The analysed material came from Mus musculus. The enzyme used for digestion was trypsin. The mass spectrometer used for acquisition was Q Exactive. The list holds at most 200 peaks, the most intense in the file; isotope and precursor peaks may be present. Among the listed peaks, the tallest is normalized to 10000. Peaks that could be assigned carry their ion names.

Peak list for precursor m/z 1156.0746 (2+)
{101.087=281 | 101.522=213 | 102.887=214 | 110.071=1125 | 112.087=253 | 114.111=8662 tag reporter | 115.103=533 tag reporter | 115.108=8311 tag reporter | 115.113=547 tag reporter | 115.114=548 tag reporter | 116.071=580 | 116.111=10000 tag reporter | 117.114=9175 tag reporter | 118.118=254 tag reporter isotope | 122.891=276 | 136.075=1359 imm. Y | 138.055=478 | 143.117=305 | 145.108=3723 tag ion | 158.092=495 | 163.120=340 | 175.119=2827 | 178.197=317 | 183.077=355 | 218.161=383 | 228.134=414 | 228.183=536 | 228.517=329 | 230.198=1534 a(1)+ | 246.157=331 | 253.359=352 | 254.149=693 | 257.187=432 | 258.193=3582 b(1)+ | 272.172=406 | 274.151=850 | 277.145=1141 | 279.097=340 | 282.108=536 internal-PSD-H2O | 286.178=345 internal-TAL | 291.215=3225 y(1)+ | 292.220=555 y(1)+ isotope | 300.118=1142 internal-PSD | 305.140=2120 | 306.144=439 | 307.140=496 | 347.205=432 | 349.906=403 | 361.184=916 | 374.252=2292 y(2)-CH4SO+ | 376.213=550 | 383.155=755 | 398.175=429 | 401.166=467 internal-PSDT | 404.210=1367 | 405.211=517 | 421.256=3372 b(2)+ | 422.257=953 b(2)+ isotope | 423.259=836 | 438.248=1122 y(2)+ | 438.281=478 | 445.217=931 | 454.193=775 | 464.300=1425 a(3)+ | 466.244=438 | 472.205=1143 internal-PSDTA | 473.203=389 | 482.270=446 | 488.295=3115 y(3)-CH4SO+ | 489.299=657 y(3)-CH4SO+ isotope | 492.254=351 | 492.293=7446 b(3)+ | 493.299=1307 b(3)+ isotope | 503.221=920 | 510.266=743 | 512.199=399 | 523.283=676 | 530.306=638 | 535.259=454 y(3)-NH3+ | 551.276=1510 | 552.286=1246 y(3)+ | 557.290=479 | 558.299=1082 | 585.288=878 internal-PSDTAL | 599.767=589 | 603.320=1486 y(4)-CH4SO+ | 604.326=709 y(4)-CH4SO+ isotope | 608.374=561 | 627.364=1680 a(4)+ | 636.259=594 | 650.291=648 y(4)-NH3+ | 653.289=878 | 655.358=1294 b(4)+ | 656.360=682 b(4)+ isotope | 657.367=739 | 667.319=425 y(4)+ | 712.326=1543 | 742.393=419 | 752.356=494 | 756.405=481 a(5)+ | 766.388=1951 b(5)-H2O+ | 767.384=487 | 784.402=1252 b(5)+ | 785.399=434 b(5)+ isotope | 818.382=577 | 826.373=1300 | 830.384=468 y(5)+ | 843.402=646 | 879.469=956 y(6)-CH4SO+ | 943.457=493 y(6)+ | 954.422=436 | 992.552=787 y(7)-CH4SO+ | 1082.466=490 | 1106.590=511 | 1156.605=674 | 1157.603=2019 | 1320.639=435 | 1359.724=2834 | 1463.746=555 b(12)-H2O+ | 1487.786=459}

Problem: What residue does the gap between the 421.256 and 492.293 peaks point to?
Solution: Peak-to-peak difference 71.037; matches alanine (A), residue mass 71.037.

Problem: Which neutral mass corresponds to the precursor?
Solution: Result 2310.135 Da; calc: (m/z − 1.00728) × 2.

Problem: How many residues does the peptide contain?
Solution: The peptide is 17 residues long.

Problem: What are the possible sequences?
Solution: (itraq4)-LYAYEPSDTALLYDNM(ox)K(itraq4) (near certain)

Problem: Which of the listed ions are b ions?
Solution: b1, b2, b3, b4 and b5.